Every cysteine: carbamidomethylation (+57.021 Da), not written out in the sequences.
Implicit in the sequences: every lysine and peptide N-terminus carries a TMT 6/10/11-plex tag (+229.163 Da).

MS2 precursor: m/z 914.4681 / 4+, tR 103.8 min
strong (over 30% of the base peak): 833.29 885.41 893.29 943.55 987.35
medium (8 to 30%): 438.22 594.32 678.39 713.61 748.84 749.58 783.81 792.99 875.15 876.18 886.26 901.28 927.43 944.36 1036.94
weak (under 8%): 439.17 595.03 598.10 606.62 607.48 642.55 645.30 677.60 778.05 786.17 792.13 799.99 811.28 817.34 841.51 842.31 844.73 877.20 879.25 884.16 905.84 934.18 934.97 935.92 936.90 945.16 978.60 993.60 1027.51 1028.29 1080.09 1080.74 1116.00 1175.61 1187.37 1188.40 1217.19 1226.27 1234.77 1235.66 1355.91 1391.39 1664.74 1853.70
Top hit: SVAGALAQTLAAAAASVSTPGPSSATPSQPPATCSSR (0.90)
Modified residues: only the fixed ones
Elemental formula: C150[13C]4H257N44[15N]O55S
Calculated mass: 3653.8522 Da
Share of listed intensity explained: 56%
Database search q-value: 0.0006
From protein: TSC22 domain family protein 2 (Tsc22d2, E9Q7M2)
Residues: 113-149
Taxon: Mus musculus
Order taken from the database: S1-Q8, T9-A14, P20-T26, P27-Q29, P31-R37
Fragment ions: 778.05 [y7], 875.15 [y8], 438.22 [y8^2+], 1187.37 [y11], 594.32 [y11^2+], 893.29 [y18^2+], 943.55 [y19^2+], 987.35 [y20^2+], 1036.94 [y21^2+], 1080.09 [y22^2+], 927.43 [b8], 713.61 [b14^2+], 748.84 [b15^2+], 885.41 [b18^2+], 935.92 [b19^2+], 1234.77 [b26^2+], 1027.51 [y21-H2O^2+], 1664.74 [b17-H2O], 876.18 [y8 iso1], 1188.40 [y11 iso1]

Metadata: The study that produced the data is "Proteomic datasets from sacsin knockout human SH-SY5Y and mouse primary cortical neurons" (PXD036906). The sample derives from Mus musculus. Digestion: trypsin. How were the ions fragmented? By CID. Fragment masses are of low resolution, good to about 0.5 m/z.